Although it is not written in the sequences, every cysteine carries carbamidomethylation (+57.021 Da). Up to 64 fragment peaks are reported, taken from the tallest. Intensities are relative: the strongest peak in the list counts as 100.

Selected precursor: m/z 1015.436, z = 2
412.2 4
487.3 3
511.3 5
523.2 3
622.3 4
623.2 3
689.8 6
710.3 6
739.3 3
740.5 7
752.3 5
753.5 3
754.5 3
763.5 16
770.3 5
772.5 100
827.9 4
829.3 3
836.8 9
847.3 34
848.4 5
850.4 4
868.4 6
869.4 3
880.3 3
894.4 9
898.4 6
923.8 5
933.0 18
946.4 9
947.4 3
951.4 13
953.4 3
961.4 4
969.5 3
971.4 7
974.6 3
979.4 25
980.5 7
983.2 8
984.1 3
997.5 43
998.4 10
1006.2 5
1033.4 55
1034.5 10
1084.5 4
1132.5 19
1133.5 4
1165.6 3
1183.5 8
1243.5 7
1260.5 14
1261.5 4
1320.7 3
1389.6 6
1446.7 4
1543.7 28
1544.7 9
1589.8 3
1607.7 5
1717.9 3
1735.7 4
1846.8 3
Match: ELDEPGEQVSVHTGEQEM(ox)
ID confidence: 0.99
Mods: oxidation on M18 | Bond coverage: 14 of 17 | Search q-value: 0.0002 | Observed mass: 2028.857 Da | Residues whose order the peaks leave open: E1-L2, T13-E15
Peak assignments: b4 487.3 | y6 710.3 | b7-18 752.3 | b7-18 isotope 753.5 | y14-18(2+) 763.5 | b7 770.3 | y14(2+) 772.5 | y7-18 829.3 | y15(2+) 836.8 | y7 847.3 | y7 isotope 848.4 | b8-18 880.3 | y16(2+) 894.4 | b8 898.4 | b17(2+) 933.0 | y8 946.4 | y8 isotope 947.4 | a9 969.5 | b9-18 979.4 | b9 997.5 | b9 isotope 998.4 | y9 1033.4 | y9 isotope 1034.5 | b10 1084.5 | y10 1132.5 | y10 isotope 1133.5 | b11-18 1165.6 | b11 1183.5 | y11-17 1243.5 | y11 1260.5 | y11 isotope 1261.5 | b12 1320.7 | y12 1389.6 | y13 1446.7 | y14 1543.7 | y14 isotope 1544.7 | b15-18 1589.8 | b15 1607.7 | b16-18 1717.9 | b16 1735.7 | b17-18 1846.8

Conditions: Spectra were acquired by CID fragmentation; the instrument was Orbitrap Fusion ETD. Fragment m/z values are accurate only to about 0.5. Source: synthetic peptides.